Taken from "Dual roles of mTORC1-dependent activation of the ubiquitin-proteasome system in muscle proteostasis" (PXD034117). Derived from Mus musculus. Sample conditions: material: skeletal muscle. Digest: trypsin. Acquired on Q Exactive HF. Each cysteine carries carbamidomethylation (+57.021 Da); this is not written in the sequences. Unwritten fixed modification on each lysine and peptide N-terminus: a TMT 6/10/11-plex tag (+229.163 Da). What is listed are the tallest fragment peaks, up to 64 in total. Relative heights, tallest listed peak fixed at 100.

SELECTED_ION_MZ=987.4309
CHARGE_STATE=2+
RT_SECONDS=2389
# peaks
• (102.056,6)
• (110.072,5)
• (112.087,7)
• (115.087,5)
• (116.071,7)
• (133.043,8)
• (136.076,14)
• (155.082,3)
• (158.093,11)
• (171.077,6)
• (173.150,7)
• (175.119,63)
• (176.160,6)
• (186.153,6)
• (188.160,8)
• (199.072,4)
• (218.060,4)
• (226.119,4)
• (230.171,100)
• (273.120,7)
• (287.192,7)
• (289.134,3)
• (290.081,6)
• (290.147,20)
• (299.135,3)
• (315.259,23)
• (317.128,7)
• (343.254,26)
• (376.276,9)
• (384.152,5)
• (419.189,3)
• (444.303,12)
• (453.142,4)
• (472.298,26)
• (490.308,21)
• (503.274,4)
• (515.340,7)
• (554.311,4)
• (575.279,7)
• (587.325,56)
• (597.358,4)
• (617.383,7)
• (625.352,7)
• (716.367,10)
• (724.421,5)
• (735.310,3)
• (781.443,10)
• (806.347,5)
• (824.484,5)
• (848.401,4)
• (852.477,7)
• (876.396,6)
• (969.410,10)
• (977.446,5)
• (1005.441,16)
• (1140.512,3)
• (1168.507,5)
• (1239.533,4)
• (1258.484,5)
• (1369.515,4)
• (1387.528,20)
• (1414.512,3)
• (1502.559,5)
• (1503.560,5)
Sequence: LEDECEYACGVEDR (99%)
Formula: C77[13C]4H125N20[15N]O32S2 | Error: +6.4 ppm | Share of listed intensity explained: 75% | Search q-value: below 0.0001 | Taxon: Mus musculus | Observed mass: 1972.847 Da | Residues whose order the peaks leave open: G10-V11
Annotation: imm E at 102.056; imm R-NH3 at 112.087; imm C(cam) at 133.043; imm Y at 136.076; y1-NH3 at 158.093; y1 at 175.119; int CG at 218.060; intact tag at 230.171; y2-NH3 at 273.120; int EC at 290.081; y2 at 290.147; a1 at 315.259; int CGV at 317.128; b1 at 343.254; y3 at 419.189; a2 at 444.303; int CEY at 453.142; b2 at 472.298; y5 at 575.279; b3 at 587.325; b4 at 716.367; y6 at 735.310; y7 at 806.347; a5 at 848.401; b5 at 876.396; y8 at 969.410; a6 at 977.446; b6 at 1005.441; a7 at 1140.512; b7 at 1168.507; b8 at 1239.533; y10 at 1258.484; y11-H2O at 1369.515; y11 at 1387.528; y12 at 1502.559; y12 iso1 at 1503.560